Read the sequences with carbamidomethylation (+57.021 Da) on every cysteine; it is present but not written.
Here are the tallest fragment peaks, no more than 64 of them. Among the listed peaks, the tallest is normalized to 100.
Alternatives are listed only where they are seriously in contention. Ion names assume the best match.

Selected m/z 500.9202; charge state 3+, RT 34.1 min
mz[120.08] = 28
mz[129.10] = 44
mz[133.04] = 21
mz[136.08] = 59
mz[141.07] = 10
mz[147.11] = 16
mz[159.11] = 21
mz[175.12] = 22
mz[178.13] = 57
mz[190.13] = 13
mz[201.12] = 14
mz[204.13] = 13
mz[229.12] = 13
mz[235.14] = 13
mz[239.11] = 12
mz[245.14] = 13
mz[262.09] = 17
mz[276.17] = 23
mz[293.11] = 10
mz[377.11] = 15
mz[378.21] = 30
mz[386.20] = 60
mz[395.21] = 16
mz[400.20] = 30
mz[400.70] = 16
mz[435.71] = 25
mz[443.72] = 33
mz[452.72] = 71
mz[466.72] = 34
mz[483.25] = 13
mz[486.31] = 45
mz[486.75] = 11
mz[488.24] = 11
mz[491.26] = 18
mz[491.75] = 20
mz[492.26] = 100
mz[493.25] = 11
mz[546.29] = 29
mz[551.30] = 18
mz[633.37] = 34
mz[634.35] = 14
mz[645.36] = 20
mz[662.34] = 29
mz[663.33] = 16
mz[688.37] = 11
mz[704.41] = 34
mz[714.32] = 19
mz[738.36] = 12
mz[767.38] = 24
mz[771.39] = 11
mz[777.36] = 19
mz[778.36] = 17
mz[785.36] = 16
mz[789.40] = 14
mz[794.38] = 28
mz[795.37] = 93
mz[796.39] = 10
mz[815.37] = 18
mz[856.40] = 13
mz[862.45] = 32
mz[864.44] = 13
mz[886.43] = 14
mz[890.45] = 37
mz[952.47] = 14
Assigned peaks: 147.11 y1; 204.13 y2; 245.14 y5++; 546.29 y6; 645.36 y7; 551.30 b6; 714.32 b7; 785.36 b8; 856.40 b9; 129.10 y1-H2O
Possible peptides: {"AHGATIM(+31.99)AAVGDAVGK": "40%", "none of these": "60%"}
Measured neutral mass: 1499.739 Da

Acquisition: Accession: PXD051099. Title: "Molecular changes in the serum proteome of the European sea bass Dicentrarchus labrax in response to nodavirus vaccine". The origin of the sample is Dicentrarchus labrax. Sample details: material: blood serum. Protease: trypsin. MS used: Orbitrap Exploris 480.